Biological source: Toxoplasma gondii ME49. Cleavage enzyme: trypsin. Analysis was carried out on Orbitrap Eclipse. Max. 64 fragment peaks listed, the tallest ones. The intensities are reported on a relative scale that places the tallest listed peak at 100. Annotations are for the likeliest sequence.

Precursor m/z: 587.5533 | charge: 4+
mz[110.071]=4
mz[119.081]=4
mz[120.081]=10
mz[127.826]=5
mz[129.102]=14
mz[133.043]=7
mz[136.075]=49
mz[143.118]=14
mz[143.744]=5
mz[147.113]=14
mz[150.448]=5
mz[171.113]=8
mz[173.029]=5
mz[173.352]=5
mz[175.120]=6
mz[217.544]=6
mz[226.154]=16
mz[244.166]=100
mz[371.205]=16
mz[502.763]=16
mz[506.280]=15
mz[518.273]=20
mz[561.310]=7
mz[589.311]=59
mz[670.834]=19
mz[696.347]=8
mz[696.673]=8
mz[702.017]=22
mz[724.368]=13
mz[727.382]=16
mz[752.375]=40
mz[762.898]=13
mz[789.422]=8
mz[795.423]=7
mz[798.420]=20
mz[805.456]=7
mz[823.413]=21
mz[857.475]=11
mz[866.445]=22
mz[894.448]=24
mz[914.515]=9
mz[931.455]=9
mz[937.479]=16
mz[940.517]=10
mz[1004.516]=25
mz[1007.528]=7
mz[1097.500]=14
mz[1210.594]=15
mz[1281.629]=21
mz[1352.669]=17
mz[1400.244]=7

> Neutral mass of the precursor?
(m/z − 1.00728) × 4 = 2346.184 Da.

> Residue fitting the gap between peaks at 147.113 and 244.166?
The gap amounts to 97.053; the matching residue is proline (P) at residue mass 97.053.

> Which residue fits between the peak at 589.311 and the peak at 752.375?
The spacing comes out at 163.064. That corresponds to tyrosine (Y), residue mass 163.063.

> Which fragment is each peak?
  120.08 b2-NH3++
  129.10 y1-H2O+
  133.04 imm C(cam)
  136.08 imm Y
  147.11 y1+
  226.15 y2-H2O+
  244.17 y2+
  371.21 b3+
  518.27 b4+
  589.31 b5+
  670.83 y11++
  702.02 b18+++
  727.38 y12++
  752.38 b6+
  762.90 y13++
  798.42 y14++
  823.41 b7+
  866.45 b15++
  894.45 b8+
  1007.53 b9+

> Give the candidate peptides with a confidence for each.
RVDFAYAALC(+57.02)PRPVDEKDPK (0.99)

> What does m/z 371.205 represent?
The signal at m/z 371.205 is annotated b3+: the first 3 residues (RVD), charge 1+.

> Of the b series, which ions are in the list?
b3, b4, b5, b6, b7, b8, b9, b15 and b18.

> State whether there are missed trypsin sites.
2 altogether: after R1 and K17.

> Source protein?
ATPTG10-like domain-containing protein (TGME49_214930, A0A125YMA8), residues 75 to 94.